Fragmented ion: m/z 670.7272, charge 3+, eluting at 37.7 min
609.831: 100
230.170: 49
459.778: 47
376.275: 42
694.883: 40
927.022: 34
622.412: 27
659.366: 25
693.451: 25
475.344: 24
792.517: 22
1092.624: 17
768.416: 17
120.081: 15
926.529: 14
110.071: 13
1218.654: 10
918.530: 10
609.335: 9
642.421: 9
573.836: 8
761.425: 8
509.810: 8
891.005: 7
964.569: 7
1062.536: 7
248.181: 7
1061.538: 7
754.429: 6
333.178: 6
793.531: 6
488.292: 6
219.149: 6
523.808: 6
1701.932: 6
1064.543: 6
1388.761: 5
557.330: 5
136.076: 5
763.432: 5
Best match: [TMT6plex]-CLK[TMT6plex]DGAGDVAFVK[TMT6plex]
P(correct): 99%
Formula: C82[13C]12H155N18[15N]3O24S
Monoisotopic mass: 2009.1588 Da
Bond coverage: 9 of 12
Protein match: Serotransferrin (TF, P02787)
Protein positions: 213-225
Observed mass: 2009.160 Da
Stretches of unproven order: L2-D4, G7-D8
Peak labels: immonium F (120.08), intact tag (230.17), b(1) (333.18), y(1) (376.28), b(4)^2+ (459.78), y(2) (475.34), b(5)^2+ (488.29), b(6)^2+ (523.81), b(8)^2+ (609.83), y(3) (622.41), b(9)^2+ (659.37), y(4) (693.45), b(10)^2+ (694.88), b(11)^2+ (768.42), y(5) (792.52), y(7) (964.57), y(9) (1092.62), b(8) (1218.65), b(10) (1388.76)

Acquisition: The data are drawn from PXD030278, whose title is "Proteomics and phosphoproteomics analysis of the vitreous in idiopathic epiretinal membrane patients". The material is from Homo sapiens. Conditions of this sample: material: vitreous humor. The peptides result from digestion with trypsin. Spectra from Orbitrap Exploris 480, fragmentation method HCD.